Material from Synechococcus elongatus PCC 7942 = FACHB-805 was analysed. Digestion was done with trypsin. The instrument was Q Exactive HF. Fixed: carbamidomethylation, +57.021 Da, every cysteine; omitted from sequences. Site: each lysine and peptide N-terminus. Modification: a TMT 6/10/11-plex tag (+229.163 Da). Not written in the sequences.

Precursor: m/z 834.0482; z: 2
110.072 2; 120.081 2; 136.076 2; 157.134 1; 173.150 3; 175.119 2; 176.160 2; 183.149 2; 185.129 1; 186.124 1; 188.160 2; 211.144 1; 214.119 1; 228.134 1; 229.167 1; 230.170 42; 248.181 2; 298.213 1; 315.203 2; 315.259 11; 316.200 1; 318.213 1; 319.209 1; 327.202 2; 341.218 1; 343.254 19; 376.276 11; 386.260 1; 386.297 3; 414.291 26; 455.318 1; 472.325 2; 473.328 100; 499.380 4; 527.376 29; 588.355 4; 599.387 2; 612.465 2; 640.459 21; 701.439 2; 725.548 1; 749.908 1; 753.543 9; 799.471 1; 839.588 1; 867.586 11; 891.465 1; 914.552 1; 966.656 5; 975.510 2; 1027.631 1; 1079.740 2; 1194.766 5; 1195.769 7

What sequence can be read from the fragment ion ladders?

The neutral mass is 1666.082 Da for the 2+ precursor at m/z 834.0482.

Take water plus a proton (19.018) as the start and read the y series from the C-terminus:
y1 376.276: +357.258 = K(+229.16)
y2 473.328: +97.052 = P
y3 588.355: +115.027 = D
y4 701.439: +113.084 = L/I
y6 914.552: +213.113 = a gap (could be G + R, or N + V, in either order)
y7 1027.631: +113.079 = L/I
How far from the last y ion to MH+? 639.46 = a stretch of undetermined residues

b series | from N-terminus | start H+ (1.007):
b1 343.254: +342.247 = L/I with the terminal +229.16
b2 414.291: +71.037 = A
b3 527.376: +113.085 = L/I
b4 640.459: +113.083 = L/I
b5 753.543: +113.084 = L/I
b6 867.586: +114.043 = N
b7 966.656: +99.070 = V
b8 1079.740: +113.084 = L/I
b9 1194.766: +115.026 = D
MH+ - H2O - last b ion: 454.31 = a gap (could be K(+229.16) + P, in either order)

LALLLNVIDPK is the matched peptide, and its calculated mass is 1666.080 Da. Note that the steps do not separate L from I.

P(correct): 99%
Annotation:
473.328: y2
230.170: whole tag
527.376: b3
414.291: b2
640.459: b4
343.254: b1
376.276: y1
315.259: a1
867.586: b6
753.543: b5
1195.769: b9 M+1
1194.766: b9
966.656: b7
499.380: a3
588.355: y3
386.297: a2
612.465: a4
701.439: y4
1079.740: b8
327.202: int LNV
228.134: int LN
186.124: int NV-28
185.129: int AL
298.213: int ALL
157.134: int AL-28
839.588: a6
1027.631: y7
914.552: y6
214.119: int NV
455.318: y2-18
725.548: a5
341.218: int LLN